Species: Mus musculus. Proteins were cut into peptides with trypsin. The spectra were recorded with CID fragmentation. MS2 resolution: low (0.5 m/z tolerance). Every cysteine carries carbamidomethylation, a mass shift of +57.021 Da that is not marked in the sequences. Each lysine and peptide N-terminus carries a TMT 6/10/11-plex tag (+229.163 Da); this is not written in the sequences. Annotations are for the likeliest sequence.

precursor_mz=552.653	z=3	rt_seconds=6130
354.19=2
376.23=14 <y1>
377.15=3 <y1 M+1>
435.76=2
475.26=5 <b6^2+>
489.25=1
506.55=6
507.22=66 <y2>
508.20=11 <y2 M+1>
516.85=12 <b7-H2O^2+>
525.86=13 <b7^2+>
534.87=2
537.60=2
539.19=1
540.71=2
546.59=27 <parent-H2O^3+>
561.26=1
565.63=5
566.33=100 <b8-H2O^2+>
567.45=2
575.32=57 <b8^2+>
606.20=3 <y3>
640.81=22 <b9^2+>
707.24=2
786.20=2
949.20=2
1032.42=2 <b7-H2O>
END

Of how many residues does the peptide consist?
10 residues in total.

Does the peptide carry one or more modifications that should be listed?
No reportable modification.

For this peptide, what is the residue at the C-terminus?
K (lysine).

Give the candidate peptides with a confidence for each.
{"VTNELYTVMK": 0.99}

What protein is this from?
SLIT-ROBO Rho GTPase-activating protein 3 (Srgap3, Q812A2), residues 156 to 165.

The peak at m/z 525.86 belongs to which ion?
m/z 525.86 = b7^2+; the first 7 residues (VTNELYT), charge 2+.

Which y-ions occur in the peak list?
y1, y2 and y3.

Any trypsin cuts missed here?
None were missed.